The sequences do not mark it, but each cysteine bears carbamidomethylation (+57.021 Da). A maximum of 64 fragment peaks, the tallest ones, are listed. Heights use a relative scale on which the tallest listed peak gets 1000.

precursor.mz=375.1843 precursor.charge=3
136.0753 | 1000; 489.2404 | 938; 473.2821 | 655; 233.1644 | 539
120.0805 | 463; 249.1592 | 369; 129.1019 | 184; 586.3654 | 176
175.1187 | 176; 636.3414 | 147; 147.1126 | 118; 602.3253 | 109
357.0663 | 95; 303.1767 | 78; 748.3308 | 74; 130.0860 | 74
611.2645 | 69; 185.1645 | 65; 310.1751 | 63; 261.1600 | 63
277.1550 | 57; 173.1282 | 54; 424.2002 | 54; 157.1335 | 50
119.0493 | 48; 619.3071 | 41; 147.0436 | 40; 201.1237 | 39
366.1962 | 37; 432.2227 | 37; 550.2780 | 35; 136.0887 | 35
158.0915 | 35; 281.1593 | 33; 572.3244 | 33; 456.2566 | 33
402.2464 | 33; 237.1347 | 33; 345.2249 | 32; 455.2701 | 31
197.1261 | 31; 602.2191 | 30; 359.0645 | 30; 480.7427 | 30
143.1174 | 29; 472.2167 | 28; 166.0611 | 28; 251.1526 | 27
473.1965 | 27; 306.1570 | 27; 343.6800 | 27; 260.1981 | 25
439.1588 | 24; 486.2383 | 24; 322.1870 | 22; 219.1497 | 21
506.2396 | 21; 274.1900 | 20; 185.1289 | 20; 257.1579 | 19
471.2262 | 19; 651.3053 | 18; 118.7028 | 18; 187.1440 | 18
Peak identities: imm. Y 136.08, a2 249.16, y1-H2O 129.10, y1 147.11, y6 748.33, y1-NH3 130.09, y5 611.26, y2 310.18, b2 277.16, y7(2+) 424.20, y8(2+) 480.74, internal-HGDE 439.16
Peptide call: YLVHGDEYK - near certain
Mods: none | Chemical formula: C52H74N12O16 | Precursor mass error: -3.1 ppm | Share of listed intensity explained: 31% | Cleavages seen: 6 of 8 | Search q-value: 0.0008 | Protein match: E3 ubiquitin-protein ligase RNF213 (Rnf213, A0A9J7H2D3) | Residues: 4335-4343 | Observed mass: 1122.531 Da | Order taken from the database: G5-E7

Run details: Derived from Cricetulus griseus. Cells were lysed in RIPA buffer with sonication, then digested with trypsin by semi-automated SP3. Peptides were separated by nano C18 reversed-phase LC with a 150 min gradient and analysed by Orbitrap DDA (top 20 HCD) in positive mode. Sample conditions: strain: CHO-K1 (monoclonal antibody producing); material: cells; medium: SFM-II; treatment: 37 °C (no shift). Protease: trypsin. Mass spectrometer Orbitrap Eclipse, fragmentation HCD.